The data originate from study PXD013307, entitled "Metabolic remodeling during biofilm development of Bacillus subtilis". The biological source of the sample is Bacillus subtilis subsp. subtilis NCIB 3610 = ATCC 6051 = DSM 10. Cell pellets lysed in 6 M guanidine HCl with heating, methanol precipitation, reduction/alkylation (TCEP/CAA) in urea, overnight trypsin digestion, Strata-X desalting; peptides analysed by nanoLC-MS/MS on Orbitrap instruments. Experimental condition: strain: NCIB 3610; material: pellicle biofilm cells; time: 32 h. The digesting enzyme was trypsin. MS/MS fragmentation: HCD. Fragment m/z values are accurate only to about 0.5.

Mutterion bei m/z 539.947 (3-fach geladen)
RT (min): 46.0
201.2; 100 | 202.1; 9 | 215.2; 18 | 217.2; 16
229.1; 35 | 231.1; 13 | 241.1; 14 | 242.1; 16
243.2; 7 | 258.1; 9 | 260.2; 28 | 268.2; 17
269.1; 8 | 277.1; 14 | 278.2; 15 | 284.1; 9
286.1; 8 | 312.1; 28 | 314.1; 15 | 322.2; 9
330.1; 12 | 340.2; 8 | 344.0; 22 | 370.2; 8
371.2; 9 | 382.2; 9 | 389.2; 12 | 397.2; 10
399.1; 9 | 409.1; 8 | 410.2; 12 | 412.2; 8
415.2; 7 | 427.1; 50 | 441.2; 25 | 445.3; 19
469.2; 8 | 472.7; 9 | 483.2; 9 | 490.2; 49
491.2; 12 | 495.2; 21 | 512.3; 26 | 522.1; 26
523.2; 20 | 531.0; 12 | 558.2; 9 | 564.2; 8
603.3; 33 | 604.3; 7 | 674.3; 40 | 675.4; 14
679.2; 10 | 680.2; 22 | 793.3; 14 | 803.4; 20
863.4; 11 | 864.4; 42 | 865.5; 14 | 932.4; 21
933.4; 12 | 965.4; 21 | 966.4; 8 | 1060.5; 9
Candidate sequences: {"DIDTLQEEAITEIK": 0.99}
Formula: C69H116N16O28
Calculated monoisotopic mass: 1616.8145 Da
Protein match: Protein YwqH (ywqH, P96720)
Location: 34-47
Protein's organism: Bacillus subtilis
Precursor neutral mass: 1616.819 Da
Stretches of unproven order: D1-I2, I13-K14
Labelled peaks: 201.2 = a2, 427.1 = b4-18, 490.2 = y4, 674.3 = y6, 229.1 = b2, 603.3 = y5, 260.2 = y2, 344.0 = b3, 932.4 = y8, 803.4 = y7, 445.3 = b4, 242.1 = y2-18, 675.4 = y6 13C, 933.4 = y8 13C, 389.2 = y3, 491.2 = y4 13C, 531.0 = y9^2, 371.2 = y3-18, 1060.5 = y9, 558.2 = b5, 472.7 = b8^2, 604.3 = y5 13C